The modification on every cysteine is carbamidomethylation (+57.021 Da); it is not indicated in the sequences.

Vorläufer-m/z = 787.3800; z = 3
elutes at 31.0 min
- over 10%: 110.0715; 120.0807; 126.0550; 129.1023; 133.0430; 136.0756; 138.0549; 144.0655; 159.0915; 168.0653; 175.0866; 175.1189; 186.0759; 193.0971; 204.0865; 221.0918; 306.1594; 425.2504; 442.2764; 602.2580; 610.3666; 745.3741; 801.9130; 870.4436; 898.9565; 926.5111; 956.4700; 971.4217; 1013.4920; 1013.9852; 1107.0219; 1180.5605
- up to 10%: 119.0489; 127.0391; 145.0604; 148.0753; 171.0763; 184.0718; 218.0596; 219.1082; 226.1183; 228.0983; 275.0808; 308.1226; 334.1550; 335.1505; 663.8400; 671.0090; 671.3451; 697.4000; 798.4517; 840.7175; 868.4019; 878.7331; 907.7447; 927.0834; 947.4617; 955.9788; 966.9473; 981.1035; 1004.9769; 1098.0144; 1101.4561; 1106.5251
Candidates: {"FWDNGHLYREDQTSPAPGLR via the M+1 peak": "45%", "FWDN[Deamidated]GHLYREDQTSPAPGLR": "40%"}
Deamidation and a 13C precursor both add about 1 Da.
From protein: Phosphoinositide-3-kinase-interacting protein 1 (PIK3IP1, Q96FE7)
Position in protein: 26-45
Taxon: Homo sapiens
Precursor neutral mass: 2359.118 Da (M+1 peak)
Peak labels for the leading candidate: 110.0715: imm H | 120.0807: imm F | 136.0756: imm Y | 159.0915: imm W | 175.1189: y1 | 226.1183: internal APG | 306.1594: a2 | 334.1550: b2 | 425.2504: y4-NH3 | 442.2764: y4 | 610.3666: y6 | 663.8400: y12++ | 697.4000: y7 | 745.3741: y13++ | 798.4517: y8 | 801.9130: y14++ | 870.4436: y15++ | 898.9565: y16++ | 926.5111: y9 | 947.4617: y17-NH3++ | 955.9788: y17++ | 1004.9769: y18-NH3++ | 1013.4920: y18++ | 1013.9852: y18++ isotope | 1098.0144: y19-NH3++ | 1106.5251: y19++ | 1107.0219: y19++ isotope

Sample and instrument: This sample is of Homo sapiens origin. These are HCD spectra.